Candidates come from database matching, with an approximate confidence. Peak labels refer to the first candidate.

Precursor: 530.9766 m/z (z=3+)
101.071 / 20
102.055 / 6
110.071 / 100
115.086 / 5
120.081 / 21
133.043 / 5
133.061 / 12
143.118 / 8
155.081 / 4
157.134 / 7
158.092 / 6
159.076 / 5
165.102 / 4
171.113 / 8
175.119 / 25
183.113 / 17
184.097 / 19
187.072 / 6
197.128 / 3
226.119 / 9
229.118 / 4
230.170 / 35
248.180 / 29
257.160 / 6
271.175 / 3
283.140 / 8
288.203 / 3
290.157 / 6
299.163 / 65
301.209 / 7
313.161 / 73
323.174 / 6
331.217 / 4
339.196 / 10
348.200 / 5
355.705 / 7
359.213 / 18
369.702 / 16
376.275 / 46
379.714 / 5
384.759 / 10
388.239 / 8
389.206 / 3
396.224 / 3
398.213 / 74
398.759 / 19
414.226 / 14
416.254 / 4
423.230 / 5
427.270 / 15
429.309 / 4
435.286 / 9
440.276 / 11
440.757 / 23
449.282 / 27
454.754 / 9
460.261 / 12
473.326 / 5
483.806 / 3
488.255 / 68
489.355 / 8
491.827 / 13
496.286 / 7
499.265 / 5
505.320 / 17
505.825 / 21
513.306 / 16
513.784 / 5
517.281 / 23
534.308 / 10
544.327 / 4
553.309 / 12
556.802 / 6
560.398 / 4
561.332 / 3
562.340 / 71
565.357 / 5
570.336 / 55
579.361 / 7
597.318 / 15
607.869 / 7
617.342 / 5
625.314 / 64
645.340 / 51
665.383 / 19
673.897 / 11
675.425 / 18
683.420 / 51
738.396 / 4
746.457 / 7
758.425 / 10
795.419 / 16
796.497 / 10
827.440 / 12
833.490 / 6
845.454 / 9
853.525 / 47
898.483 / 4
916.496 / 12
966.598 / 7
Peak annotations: imm H at 110.071; b5^2 at 398.213; b3^2 at 313.161; b2 at 488.255; b3 at 625.314; y5 at 570.336; y6 at 683.420; y8 at 853.525; tag ion at 230.170; y1 at 175.119; imm Q at 101.071; y7^2 at 398.759; b1 at 359.213; b4^2 at 369.702; b5 at 795.419; a3 at 597.318; y8^2 at 427.270; a2 at 460.261; y5-NH3 at 553.309; y7 at 796.497; b6^2 at 454.754; PQ internal at 226.119; LG internal at 171.113; LG-CO internal at 143.118; GPQ internal at 283.140; y4-NH3 at 496.286; imm E at 102.055; y1-NH3 at 158.092; y4^2 at 257.160; b4 at 738.396; GP internal at 155.081; a1 at 331.217; y2-NH3 at 271.175; y9^2 at 483.806; y2 at 288.203; LGPQ internal at 396.224; b5-H2O^2 at 389.206
Sequences that fit:
1. (+229.16)-EEHLGILGPQLR | confident
Modifications: a TMT 6/10/11-plex tag on the N-terminus
Formula: C68[13C]4H120N19[15N]O20
Monoisotopic mass: 1589.9092 Da
Error: -0.8 ppm
Share of listed intensity explained: 51%
Bonds covered: 10 of 11
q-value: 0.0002
Another precursor seems to contribute: (+229.16)-ASEQLSALGEK(+229.16) (3+, m/z 530.98): y1 at 376.275; b2 at 388.239; y2 at 505.320; b3 at 517.281; y3 at 562.340; b4 at 645.340; y4 at 675.425; y5 at 746.457; b5 at 758.425; y6 at 833.490; b6 at 845.454; b7 at 916.496

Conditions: The biological material was derived from Canis lupus. Conditions of this sample: material: serum. For digestion, trypsin was used. Data were collected on Q Exactive.